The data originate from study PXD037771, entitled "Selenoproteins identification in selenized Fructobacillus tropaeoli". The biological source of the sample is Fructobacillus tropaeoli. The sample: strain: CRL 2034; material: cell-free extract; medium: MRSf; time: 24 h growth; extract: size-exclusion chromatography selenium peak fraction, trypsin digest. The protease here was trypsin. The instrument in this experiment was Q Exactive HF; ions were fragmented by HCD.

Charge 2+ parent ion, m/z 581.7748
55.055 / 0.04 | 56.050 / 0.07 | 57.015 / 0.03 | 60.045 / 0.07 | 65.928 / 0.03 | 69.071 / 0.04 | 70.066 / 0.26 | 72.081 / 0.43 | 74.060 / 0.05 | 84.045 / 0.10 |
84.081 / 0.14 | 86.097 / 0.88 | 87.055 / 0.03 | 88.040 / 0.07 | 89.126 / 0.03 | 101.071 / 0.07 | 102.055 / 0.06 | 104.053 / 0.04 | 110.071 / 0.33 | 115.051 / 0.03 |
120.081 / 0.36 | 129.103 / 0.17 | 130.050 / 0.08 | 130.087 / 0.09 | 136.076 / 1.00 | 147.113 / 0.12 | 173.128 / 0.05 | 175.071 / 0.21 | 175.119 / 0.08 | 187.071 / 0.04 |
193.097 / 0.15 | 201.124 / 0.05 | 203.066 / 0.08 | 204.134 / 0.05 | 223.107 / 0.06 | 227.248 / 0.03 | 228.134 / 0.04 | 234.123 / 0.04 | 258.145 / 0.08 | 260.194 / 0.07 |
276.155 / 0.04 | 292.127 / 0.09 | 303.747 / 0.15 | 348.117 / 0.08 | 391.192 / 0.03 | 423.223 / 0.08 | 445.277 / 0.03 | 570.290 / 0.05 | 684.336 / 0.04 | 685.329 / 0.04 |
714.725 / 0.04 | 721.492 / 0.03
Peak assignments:
147.11: y1 +K
276.16: y2 +E
423.22: y3 +F
570.29: y4 +F
684.34: y5 +N
203.07: b2 +DS
129.10: y1-H2O
130.09: y1-NH3
258.15: y2-H2O
348.12: b3-H2O
88.04: a1
175.07: a2
228.13: int. LN
60.05: immonium S
84.05: immonium E-H2O
84.08: immonium K-NH3
86.10: immonium L/I
87.06: immonium N
102.06: immonium E
120.08: immonium F
136.08: immonium Y
Sequence: DSYLNFFEK, probability 99%
Mods: none
Molecular formula: C55H75N11O17
Error: +0.7 ppm
Explained intensity: 60%
Bond coverage: 6 of 8
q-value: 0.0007
Protein: Diadenylate cyclase (dacA, A0A3F3H005)
Residues: 242-250
Species: Fructobacillus tropaeoli